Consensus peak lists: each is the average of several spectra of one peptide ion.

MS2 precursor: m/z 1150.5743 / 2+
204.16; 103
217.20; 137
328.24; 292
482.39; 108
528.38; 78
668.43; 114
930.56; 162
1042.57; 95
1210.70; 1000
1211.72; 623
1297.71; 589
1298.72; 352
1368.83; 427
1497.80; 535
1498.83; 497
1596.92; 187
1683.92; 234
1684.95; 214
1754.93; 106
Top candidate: MLTVTASVEASPAIGQMYFQR
Confidence: 90%
PTMs: none | Elemental formula: C101H162N26O31S2 | Explained intensity: 92% | Backbone bonds with an ion: 8 of 20 | Residues the ladder does not order: M1-T5, P12-A13, I14-R21
Ion assignments: a2 (217.20), b3-18 (328.24), b5-18 (528.38), y8 (1042.57), y10 (1210.70), y10 isotope (1211.72), y11 (1297.71), y11 isotope (1298.72), y12 (1368.83), y13 (1497.80), y13 isotope (1498.83), y14 (1596.92), y15 (1683.92), y15 isotope (1684.95), y16 (1754.93)

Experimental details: Biological source: Zea mays. Fragmentation used: HCD. Fragment m/z values are accurate only to about 0.5.